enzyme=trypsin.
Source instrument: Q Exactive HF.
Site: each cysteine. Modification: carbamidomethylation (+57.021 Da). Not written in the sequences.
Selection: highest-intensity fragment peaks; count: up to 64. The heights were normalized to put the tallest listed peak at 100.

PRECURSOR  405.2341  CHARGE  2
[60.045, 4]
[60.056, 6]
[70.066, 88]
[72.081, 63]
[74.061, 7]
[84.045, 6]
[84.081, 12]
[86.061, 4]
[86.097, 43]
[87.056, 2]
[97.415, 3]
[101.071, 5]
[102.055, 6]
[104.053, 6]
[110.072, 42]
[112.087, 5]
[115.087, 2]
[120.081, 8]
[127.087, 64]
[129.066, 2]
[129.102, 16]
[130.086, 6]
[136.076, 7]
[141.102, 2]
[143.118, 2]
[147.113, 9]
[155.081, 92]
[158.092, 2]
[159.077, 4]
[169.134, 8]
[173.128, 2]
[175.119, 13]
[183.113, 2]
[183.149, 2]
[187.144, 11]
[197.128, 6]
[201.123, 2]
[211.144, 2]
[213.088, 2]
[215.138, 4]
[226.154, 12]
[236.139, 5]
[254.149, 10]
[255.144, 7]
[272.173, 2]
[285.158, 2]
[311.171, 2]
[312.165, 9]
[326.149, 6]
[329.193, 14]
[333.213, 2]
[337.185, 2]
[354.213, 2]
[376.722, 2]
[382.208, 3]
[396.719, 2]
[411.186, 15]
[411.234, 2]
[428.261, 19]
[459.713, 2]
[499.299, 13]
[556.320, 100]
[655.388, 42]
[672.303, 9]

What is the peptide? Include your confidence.
* GPVGAVGPR (0.99)

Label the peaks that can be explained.
- 175.119: y1
- 272.173: y2
- 329.193: y3
- 428.261: y4
- 499.299: y5
- 556.320: y6
- 655.388: y7
- 376.722: y8++
- 155.081: b2
- 254.149: b3
- 311.171: b4
- 382.208: b5
- 158.092: y1-NH3
- 255.144: y2-NH3
- 312.165: y3-NH3
- 411.234: y4-NH3
- 236.139: b3-H2O
- 127.087: a2
- 226.154: a3
- 354.213: a5
- 396.719: prec-NH3++
- 101.071: internal-GA-CO
- 129.066: internal-GA
- 169.134: internal-PV-CO
- 197.128: internal-PV
- 285.158: internal-GAVG
- 70.066: P immonium
- 72.081: V immonium
- 112.087: R-NH3 immonium

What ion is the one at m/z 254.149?
The annotation at m/z 254.149 is b3, which stands for the first 3 residues (GPV), charge 1+.